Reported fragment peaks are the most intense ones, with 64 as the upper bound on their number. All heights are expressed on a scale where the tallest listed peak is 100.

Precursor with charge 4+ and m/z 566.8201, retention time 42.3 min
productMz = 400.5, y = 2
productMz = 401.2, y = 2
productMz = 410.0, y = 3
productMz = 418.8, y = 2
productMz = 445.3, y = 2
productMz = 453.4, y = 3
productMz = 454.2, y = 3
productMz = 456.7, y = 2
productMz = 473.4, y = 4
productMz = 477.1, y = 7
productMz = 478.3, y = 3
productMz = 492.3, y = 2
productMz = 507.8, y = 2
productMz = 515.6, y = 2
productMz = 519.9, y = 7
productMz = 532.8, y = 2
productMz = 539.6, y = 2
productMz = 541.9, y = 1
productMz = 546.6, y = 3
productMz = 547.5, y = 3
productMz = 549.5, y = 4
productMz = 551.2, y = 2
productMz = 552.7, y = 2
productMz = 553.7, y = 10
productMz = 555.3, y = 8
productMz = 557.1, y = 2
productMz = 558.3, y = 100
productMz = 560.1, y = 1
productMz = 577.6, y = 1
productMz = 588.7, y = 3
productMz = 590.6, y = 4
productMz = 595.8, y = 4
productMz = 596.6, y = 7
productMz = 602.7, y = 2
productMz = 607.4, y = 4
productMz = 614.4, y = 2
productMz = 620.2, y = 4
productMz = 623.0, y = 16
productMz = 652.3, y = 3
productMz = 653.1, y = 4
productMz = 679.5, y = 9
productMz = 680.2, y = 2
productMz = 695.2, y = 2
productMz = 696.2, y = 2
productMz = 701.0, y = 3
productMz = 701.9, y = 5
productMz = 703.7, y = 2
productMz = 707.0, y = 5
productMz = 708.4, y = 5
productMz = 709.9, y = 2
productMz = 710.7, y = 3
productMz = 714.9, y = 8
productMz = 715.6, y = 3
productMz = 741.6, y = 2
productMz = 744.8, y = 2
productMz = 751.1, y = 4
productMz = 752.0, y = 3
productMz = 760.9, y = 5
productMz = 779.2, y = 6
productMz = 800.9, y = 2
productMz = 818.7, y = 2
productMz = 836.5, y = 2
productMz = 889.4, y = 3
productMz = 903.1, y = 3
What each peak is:
mz,ion
708.4,y6
623.0,b11^2
679.5,b12^2
553.7,b15^3
Putative IDs:
  GLHHKILLANFLAQTEALM[Oxidation]K [0.99]
Molecular formula: C103H170N28O27S | Intensity explained: 12% | Cleavages seen: 4 of 19 | Measured neutral mass: 2263.251 Da | Residues whose order the peaks leave open: G1-F11, A13-Q14, E16-K20

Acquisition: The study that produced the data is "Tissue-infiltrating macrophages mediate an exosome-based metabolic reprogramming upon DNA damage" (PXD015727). Taxonomy: Mus musculus. Conditions of this sample: run type: fraction series; material: bone marrow-derived macrophage conditioned medium; medium: serum-free medium; time: 24 hours culture; extract: SDS-PAGE gel slices, in-gel trypsin digest. The enzyme used for digestion was trypsin. Acquisition was done on LTQ Orbitrap. Fragment tolerance: 0.5 m/z.